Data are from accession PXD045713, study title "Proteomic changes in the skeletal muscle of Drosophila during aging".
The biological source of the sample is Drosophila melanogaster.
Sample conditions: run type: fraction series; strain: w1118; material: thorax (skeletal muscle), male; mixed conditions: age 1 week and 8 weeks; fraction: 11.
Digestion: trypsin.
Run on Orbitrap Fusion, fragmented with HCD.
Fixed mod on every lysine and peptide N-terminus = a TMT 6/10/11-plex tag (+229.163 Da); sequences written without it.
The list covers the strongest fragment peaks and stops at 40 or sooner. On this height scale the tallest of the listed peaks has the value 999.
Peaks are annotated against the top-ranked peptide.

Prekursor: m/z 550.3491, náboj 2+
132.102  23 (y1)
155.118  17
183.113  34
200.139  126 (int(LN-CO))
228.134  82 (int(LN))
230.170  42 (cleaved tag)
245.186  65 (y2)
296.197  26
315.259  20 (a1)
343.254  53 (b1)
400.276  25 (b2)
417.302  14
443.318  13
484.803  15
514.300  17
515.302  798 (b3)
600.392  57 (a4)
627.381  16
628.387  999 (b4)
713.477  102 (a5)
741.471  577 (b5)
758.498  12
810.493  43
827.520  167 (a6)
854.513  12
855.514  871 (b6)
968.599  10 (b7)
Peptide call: LGDLLNIL
Assignment confidence: near certain, 99%
PTMs: only the fixed ones; Formula: C48[13C]4H91N10[15N]O14; Bond coverage: 7 of 7; Protein: GH10306p (Dmel\CG5577, Q8SXC0); Residues: 308-315; Taxon: Drosophila melanogaster; Observed mass: 1098.684 Da